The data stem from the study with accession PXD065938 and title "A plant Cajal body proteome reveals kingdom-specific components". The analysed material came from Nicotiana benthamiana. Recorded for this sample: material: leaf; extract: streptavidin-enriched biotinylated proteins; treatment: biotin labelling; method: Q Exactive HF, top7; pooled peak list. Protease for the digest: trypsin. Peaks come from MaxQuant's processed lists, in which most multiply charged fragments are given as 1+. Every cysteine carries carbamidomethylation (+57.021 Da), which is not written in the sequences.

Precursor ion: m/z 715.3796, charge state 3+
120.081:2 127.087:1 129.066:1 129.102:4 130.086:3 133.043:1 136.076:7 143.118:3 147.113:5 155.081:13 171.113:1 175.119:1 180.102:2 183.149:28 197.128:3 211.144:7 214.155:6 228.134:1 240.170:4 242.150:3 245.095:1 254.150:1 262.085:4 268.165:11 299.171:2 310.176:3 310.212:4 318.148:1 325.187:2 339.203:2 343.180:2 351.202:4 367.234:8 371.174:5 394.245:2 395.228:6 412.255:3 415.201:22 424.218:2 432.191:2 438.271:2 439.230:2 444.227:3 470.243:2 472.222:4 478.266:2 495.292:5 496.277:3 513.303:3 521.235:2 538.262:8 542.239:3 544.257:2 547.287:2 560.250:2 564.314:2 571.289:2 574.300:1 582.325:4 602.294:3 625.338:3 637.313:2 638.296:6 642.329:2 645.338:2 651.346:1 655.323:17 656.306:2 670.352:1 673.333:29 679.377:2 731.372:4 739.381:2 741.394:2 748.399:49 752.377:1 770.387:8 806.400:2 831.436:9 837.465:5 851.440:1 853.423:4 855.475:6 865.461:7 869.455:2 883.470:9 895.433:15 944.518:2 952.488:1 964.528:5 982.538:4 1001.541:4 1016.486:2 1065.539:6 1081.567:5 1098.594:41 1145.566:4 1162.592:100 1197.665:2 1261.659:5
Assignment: QIGITCPIVPGIM[Oxidation]PINNYK
Confidence in the match: 50%
Lower-ranked matches: QLGITCPIVPGIM[Oxidation]PINNYK, 50%
The I/L forms fit the peaks equally well.
Precursor neutral mass: 2143.117 Da
Fragment assignments (top candidate):
* 147.113 = y_1
* 310.176 = y_2
* 424.218 = y_3
* 538.262 = y_4
* 651.346 = y_5
* 748.399 = y_6
* 895.433 = y_7
* 1065.539 = y_9
* 1162.592 = y_10
* 1261.659 = y_11
* 242.150 = b_2
* 299.171 = b_3
* 412.255 = b_4
* 513.303 = b_5
* 673.333 = b_6
* 770.387 = b_7
* 883.470 = b_8
* 982.538 = b_9
* 129.102 = y_1-18
* 130.086 = y_1-17
* 521.235 = y_4-17
* 731.372 = y_6-17
* 831.436 = y_7-64
* 944.518 = y_8-64
* 1001.541 = y_9-64
* 1098.594 = y_10-64
* 1145.566 = y_10-17
* 1197.665 = y_11-64
* 394.245 = b_4-18
* 395.228 = b_4-17
* 495.292 = b_5-18
* 496.277 = b_5-17
* 655.323 = b_6-18
* 656.306 = b_6-17
* 752.377 = b_7-18
* 865.461 = b_8-18
* 964.528 = b_9-18
* 214.155 = a_2
* 645.338 = a_6
* 855.475 = a_8
* 127.087 = PG-28 internal
* 143.118 = IG-28 internal
* 155.081 = PG internal
* 171.113 = IG internal
* 183.149 = PI-28 internal
* 197.128 = VP internal
* 211.144 = PI internal
* 228.134 = IN internal
* 245.095 = M[Oxidation]P internal
* 254.150 = VPG internal
* 262.085 = TC internal
* 268.165 = PGI internal
* 310.212 = PIV internal
* 318.148 = GIM[Oxidation] internal
* 325.187 = PIN internal
* 367.234 = IVPG internal
* 371.174 = CPI internal
* 415.201 = PGIM[Oxidation] internal
* 432.191 = GITC internal
* 439.230 = PINN internal
* 470.243 = CPIV internal
* 472.222 = ITCP internal
* 602.294 = PINNY internal
* 625.338 = PGIM[Oxidation]PI internal
* 133.043 = immonium C(cam)
* 136.076 = immonium Y